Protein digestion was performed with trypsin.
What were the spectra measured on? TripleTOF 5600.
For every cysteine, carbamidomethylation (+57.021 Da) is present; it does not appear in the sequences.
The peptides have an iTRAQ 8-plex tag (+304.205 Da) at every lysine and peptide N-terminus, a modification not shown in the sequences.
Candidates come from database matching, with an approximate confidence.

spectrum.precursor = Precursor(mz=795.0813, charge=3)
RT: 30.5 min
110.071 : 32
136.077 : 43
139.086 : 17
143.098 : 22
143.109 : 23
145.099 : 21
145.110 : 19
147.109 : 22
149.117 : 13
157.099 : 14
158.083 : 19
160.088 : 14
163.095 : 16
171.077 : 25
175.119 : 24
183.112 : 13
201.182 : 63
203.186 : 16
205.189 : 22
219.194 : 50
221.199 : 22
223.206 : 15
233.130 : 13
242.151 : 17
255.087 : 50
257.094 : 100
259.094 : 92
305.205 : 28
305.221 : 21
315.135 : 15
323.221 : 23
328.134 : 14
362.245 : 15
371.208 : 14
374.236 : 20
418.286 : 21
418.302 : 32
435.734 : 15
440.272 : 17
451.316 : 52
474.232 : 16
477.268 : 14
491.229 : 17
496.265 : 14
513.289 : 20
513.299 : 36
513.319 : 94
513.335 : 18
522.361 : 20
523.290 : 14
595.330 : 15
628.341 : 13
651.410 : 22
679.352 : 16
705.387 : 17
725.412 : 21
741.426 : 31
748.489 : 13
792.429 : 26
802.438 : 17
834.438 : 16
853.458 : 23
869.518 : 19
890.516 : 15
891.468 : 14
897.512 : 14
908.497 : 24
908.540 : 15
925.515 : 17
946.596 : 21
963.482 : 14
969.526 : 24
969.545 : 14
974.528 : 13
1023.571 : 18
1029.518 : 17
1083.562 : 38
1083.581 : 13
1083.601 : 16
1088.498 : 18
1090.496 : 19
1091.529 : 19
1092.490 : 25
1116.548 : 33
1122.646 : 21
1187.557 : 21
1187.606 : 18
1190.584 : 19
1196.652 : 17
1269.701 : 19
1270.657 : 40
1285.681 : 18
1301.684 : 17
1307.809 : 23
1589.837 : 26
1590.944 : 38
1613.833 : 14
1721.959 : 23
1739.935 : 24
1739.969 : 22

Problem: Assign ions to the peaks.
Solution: {"y_1": 175.12, "y_5": 513.32, "y_6": 628.34, "y_9": 1029.52, "y_10": 1116.55, "y_11": 1187.61, "b_2": 513.30, "b_4": 741.43, "b_4++": 371.21, "b_5++": 435.73, "b_6": 969.53, "b_7": 1083.58, "b_8": 1196.65, "immonium H": 110.07}

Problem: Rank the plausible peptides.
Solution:
- HALDEVNLASCQLDPAGLR (confidence 0.99)

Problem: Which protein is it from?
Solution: NLR family member X1 (NLRX1, A0ABI7XRU9), residues 906 to 924.

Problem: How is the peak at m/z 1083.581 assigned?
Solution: m/z 1083.581: b_7, the first 7 residues (HALDEVN), charge 1+.

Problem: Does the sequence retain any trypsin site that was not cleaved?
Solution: Count: 0.

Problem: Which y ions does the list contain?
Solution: y1, y5, y6, y9, y10 and y11.